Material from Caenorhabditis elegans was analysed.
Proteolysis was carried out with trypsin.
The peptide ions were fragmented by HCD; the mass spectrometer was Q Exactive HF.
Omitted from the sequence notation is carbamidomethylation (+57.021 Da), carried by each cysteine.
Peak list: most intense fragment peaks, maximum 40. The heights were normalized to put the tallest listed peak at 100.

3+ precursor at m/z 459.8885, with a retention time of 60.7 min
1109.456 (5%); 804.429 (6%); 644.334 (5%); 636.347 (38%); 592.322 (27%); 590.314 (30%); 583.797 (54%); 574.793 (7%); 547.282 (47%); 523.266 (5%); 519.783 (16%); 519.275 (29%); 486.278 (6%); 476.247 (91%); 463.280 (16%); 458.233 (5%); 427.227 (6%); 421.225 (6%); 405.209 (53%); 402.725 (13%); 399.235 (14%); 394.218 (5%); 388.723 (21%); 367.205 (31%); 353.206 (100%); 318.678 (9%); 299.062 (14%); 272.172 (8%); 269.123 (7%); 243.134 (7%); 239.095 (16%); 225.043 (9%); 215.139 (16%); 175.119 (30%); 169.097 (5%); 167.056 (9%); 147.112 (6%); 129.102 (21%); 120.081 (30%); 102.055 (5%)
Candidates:
* LERPAS[+79.9663]PAATER - 0.99
Calculated mass: 1376.6449 Da
Intensity explained: 56%
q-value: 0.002
Protein: Protein asunder (ints-13, O44500)
Taxon: Caenorhabditis elegans
Measured neutral mass: 1376.644 Da
Annotated peaks:
- E immonium, 102.055
- int(PA), 169.097
- y_1, 175.119
- a_2, 215.139
- b_2, 243.134
- b_6-H3PO4++, 318.678
- b_7-H3PO4++, 367.205
- b_3, 399.235
- b_8-H3PO4++, 402.725
- y_3, 405.209
- parent-H3PO4+++, 427.227
- y_4-H2O, 458.233
- y_4, 476.247
- y_10-H3PO4++, 519.275
- y_5, 547.282
- y_11-H3PO4++, 583.797
- b_6-H3PO4, 636.347
- y_6, 644.334
- b_8-H3PO4, 804.429